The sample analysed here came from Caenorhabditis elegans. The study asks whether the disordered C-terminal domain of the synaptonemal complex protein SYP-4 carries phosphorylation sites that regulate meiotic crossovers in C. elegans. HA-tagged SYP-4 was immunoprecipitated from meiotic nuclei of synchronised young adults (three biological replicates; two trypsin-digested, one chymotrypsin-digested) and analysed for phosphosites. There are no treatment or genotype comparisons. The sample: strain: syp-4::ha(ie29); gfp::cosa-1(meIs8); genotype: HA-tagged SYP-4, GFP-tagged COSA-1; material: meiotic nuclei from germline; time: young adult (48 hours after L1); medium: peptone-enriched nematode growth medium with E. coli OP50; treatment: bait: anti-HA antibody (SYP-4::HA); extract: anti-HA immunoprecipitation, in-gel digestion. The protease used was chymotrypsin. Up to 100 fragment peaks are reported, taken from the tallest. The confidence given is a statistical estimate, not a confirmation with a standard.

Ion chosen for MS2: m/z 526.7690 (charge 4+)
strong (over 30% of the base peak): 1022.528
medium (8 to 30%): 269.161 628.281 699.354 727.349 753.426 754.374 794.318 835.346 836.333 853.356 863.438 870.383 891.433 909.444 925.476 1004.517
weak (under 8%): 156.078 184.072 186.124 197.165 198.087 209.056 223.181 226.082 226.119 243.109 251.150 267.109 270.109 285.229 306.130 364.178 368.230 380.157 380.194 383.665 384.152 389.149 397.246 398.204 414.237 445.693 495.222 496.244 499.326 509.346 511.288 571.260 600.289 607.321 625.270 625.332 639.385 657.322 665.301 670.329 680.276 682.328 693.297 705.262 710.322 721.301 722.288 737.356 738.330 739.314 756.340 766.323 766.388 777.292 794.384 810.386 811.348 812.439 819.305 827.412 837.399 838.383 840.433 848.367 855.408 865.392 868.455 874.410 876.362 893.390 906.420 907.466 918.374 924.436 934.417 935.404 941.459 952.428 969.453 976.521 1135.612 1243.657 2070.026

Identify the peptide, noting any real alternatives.
NQGDRANNVIPGDNKLEHL (99%)

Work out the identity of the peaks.
269.161 y2, 398.204 y3, 511.288 y4, 639.385 y5, 753.426 y6, 868.455 y7, 925.476 y8, 1022.528 y9, 1135.612 y10, 243.109 b2, 571.260 b5, 756.340 b7, 870.383 b8, 969.453 b9, 251.150 y2-H2O, 380.194 y3-H2O, 907.466 y8-H2O, 1004.517 y9-H2O, 226.082 b2-NH3, 625.270 b6-NH3, 738.330 b7-H2O, 739.314 b7-NH3, 853.356 b8-NH3, 952.428 b9-NH3, 909.444 b17-H2O^2, 941.459 a9, 267.109 EH internal, 270.109 PGD internal, 384.152 PGDN internal, 625.332 PGDNKL internal

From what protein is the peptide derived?
Inositol-3-phosphate synthase (inos-1, G5ED01), residues 194 to 212.

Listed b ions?
b2, b5, b7, b8 and b9.